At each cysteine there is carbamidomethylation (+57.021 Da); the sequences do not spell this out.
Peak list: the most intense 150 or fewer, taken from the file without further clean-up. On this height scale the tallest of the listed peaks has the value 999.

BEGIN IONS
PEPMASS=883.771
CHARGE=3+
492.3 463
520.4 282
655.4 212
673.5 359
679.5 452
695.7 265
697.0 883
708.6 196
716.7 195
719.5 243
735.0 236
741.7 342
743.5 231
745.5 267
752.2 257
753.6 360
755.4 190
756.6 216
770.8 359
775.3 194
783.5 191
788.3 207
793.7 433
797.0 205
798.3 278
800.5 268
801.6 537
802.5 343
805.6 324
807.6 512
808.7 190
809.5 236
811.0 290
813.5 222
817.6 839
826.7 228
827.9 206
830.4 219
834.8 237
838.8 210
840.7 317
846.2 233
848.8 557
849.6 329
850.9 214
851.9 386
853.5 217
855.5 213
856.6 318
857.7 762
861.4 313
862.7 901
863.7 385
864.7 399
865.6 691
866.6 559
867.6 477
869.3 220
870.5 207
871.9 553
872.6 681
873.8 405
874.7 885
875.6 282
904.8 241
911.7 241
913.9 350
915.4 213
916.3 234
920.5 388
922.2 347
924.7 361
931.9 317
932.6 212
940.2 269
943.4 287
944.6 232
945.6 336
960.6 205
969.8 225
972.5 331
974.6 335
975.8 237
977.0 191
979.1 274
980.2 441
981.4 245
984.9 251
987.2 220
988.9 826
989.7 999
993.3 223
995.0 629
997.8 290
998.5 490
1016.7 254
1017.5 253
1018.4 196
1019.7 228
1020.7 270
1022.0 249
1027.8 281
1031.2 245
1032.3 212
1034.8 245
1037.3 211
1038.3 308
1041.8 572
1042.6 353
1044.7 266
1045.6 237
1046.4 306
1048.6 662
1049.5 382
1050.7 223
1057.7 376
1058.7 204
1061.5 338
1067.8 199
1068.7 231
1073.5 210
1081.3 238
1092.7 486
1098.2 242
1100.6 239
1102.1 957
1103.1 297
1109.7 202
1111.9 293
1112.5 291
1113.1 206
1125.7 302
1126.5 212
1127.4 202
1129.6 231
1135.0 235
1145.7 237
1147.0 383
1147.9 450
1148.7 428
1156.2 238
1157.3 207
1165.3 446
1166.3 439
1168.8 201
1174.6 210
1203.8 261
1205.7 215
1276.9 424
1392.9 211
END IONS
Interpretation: TSEELIETLEDNQVQLQNMLSSK (99%)
Mods: none
Chemical formula: C110H185N29O44S
Monoisotopic mass: 2648.2851 Da
Share of listed intensity explained: 17%
Bond coverage: 12 of 22
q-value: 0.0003
Ions assigned: 1102.1 [y19++]; 817.6 [y14++]; 865.6 [b15++]; 1048.6 [y9]; 801.6 [b14++]; 807.6 [y7]; 679.5 [y6]; 1147.9 [y10]; 1165.3 [b20++]; 920.5 [y8]; 1049.5 [y9 isotope]; 924.7 [y16++]; 673.5 [b6]; 922.2 [b16++]; 695.7 [y12++]; 752.2 [b13++]; 1016.7 [b9]; 1145.7 [b10]; 808.7 [y7 isotope]

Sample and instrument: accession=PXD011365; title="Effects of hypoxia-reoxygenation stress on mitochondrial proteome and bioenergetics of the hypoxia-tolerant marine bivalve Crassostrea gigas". Derived from Magallana gigas. Sample details: material: gill mitochondria; extract: phosphoprotein-enriched mitochondrial proteins. Proteins were subjected to digestion with trypsin. Fragments were measured at unit resolution, so match them within 0.5 m/z.